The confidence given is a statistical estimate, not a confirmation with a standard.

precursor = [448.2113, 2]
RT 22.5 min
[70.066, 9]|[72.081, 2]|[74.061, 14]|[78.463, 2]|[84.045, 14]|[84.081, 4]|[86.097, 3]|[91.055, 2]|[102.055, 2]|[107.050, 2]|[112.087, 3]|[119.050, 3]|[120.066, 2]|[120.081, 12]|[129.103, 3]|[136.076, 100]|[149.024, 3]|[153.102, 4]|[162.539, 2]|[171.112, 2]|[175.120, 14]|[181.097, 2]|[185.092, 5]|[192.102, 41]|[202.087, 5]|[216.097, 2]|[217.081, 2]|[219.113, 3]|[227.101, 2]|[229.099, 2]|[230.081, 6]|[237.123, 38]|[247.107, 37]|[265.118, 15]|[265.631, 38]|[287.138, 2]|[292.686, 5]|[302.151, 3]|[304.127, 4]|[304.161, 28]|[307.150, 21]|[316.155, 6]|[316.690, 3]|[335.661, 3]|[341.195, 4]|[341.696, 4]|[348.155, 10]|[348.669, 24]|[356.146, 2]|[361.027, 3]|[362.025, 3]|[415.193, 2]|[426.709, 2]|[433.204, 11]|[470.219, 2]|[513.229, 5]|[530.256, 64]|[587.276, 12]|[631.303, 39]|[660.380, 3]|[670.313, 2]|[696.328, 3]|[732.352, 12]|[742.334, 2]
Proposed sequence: YTTPEER - 99%
Error: -0.3 ppm | Matched intensity: 72% | Backbone bonds with an ion: 6 of 6 | From protein: 1-pyrroline-5-carboxylate dehydrogenase (rocA, A0ABM5M4L2) | Taxon: Bacillus atrophaeus | Observed mass: 894.408 Da
Assignments: 70.066 Imm-P | 74.061 Imm-T | 84.045 Imm-E-H2O | 102.055 Imm-E | 112.087 Imm-R-NH3 | 136.076 Imm-Y | 175.120 y1 | 227.101 int(PE) | 237.123 a2 | 247.107 b2-H2O | 265.118 b2 | 265.631 y4++ | 287.138 y2-NH3 | 304.161 y2 | 307.150 y5-H2O++ | 316.155 y5++ | 348.155 b3-H2O | 356.146 int(PEE) | 415.193 y3-H2O | 433.204 y3 | 513.229 y4-NH3 | 530.256 y4 | 631.303 y5 | 732.352 y6

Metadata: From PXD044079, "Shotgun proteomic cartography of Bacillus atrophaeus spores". Species sampled: Bacillus atrophaeus ATCC 9372. Conditions of this sample: strain: ATCC 9372; material: spores; extract: SDS-PAGE single band, trypsin digest. Cleaved with trypsin. Instrument of acquisition: Q Exactive HF.